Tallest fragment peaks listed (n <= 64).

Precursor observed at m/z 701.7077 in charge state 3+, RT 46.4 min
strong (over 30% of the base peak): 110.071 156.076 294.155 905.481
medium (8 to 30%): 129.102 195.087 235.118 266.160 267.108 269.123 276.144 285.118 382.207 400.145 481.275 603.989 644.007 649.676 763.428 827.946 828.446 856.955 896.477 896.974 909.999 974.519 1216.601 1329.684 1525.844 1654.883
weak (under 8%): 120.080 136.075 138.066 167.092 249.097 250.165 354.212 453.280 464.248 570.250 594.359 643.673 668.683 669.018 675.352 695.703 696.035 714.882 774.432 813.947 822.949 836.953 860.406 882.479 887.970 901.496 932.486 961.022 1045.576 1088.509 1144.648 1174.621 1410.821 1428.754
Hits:
1. VGHPGNLVIKQRFSGIDEH (almost certain)
Calculated monoisotopic mass: 2102.1021 Da
Cleavages seen: 13 of 18
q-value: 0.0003
From protein: Nidogen-1 (NID1, P14543)
Protein positions: 525-543
Measured neutral mass: 2102.101 Da
Fragment ions: 110.071 immonium H | 120.080 immonium F | 129.102 a2+ | 138.066 y1-H2O+ | 156.076 y1+ | 167.092 int(GH-CO) | 195.087 int(GH) | 235.118 int(HP) | 266.160 a3+ | 267.108 y2-H2O+ | 269.123 int(PGN) | 276.144 b3-H2O+ | 285.118 y2+ | 294.155 b3+ | 382.207 int(PGNL) | 400.145 y3+ | 481.275 int(PGNLV) | 570.250 y5+ | 594.359 int(PGNLVI) | 603.989 y16+++ | 649.676 y17+++ | 668.683 y18+++ | 669.018 y18+++ isotope | 675.352 b7+ | 695.703 prec-H2O+++ | 696.035 prec-NH3+++ | 714.882 y12++ | 828.446 y14++ | 856.955 y15++ | 896.477 y16-H2O++ | 896.974 y16-NH3++ | 905.481 y16++ | 909.999 b17++ | 974.519 b18++ | 1088.509 y9+ | 1216.601 y10+ | 1329.684 y11+ | 1428.754 y12+

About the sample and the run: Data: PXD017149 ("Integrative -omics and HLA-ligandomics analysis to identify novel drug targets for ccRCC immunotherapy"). Material from Homo sapiens was analysed. Conditions of this sample: material: tumor tissue; clinical group: clear cell renal cell carcinoma; extract: HLA class II peptides (Tü39 and L243 immunoprecipitation). The peptides were measured without protease digestion. The instrument was LTQ Orbitrap, and the fragmentation method was HCD.